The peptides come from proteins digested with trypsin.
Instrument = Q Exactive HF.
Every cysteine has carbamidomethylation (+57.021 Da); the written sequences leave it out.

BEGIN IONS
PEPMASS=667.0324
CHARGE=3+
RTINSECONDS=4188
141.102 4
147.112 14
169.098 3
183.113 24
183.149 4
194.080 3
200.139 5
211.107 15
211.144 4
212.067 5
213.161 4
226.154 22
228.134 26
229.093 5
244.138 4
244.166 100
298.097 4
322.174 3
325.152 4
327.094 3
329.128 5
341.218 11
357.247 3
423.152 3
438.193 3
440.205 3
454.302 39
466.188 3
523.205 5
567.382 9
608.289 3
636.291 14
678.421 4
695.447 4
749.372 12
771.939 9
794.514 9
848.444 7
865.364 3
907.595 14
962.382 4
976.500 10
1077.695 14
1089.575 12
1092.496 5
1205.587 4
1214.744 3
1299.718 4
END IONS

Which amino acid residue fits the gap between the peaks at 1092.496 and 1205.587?
The step is 113.091; leucine or isoleucine (L/I) has residue mass 113.084 and matches it.

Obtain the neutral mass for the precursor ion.
Mass (neutral) 1998.075 Da, computed as (m/z − 1.00728) × 3.

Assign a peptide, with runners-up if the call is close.
#1 LNNDPACHGILVQLPLPK: high

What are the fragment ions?
mz,ion
141.102,int PA-CO
147.112,y1
169.098,int PA
183.149,int LP-CO
200.139,a2
211.107,b2-NH3
211.144,int LP
213.161,int LV
226.154,y2-H2O
228.134,b2
229.093,int NN
244.166,y2
298.097,int CH
325.152,b3-NH3
329.128,int PAC
341.218,int LVQ
357.247,y3
454.302,y4
466.188,int PACH
523.205,int PACHG
567.382,y5
636.291,int PACHGI
678.421,y6-NH3
695.447,y6
771.939,y14(2+)
794.514,y7
907.595,y8
962.382,b9-NH3
1077.695,y10
1092.496,b10
1205.587,b11
1214.744,y11

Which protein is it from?
Bifunctional protein FolD (folD, N0B937, Hyphomicrobium denitrificans), residues 87 to 104.

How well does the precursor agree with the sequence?
From the calculated m/z, 667.0313, an error of +1.7 ppm follows.

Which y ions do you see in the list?
y1, y2, y3, y4, y5, y6, y7, y8, y10, y11 and y14.

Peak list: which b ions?
b2, b10 and b11.